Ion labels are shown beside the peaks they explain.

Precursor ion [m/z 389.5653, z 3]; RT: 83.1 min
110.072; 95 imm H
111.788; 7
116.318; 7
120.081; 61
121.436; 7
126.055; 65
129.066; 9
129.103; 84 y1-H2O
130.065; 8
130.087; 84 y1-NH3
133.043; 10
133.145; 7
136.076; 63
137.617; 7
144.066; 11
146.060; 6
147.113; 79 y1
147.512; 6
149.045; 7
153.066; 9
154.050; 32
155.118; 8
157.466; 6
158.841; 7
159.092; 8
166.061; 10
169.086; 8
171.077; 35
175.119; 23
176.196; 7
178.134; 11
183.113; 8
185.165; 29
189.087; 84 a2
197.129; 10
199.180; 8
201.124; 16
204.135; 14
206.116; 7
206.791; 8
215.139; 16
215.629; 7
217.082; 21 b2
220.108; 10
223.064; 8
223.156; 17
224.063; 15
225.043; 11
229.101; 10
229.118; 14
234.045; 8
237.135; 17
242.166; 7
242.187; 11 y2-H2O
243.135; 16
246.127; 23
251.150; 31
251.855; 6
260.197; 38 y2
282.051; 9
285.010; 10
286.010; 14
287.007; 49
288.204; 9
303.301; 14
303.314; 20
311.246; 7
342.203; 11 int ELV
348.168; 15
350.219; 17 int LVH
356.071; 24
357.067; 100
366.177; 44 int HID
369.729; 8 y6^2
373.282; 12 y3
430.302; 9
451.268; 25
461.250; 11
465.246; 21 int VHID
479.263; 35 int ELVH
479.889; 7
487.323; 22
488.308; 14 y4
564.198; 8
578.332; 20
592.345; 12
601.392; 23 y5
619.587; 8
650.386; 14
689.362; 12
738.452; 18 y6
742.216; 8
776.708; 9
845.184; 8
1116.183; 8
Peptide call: SELVHIDIIK, 99%
Modified residues: none | Chemical formula: C53H91N13O16 | Calculated monoisotopic mass: 1165.6707 Da | Precursor mass error: +2.9 ppm | Explained intensity: 37% | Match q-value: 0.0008 | Protein match: Dynein axonemal intermediate chain 1 (Dnai1, Q8C0M8) | Protein positions: 469-478 | Residues whose order the peaks leave open: S1-E2, L3-V4

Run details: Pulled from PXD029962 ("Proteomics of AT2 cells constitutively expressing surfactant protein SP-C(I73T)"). Species: Mus musculus. Sample details: strain: C57BL/6J; material: isolated lung alveolar type 2 cells; genotype: Sftpc I73T knock-in (I73T/CreERT). Proteins were digested with trypsin. The fragmentation method was HCD, and the measurements were made on Q Exactive HF.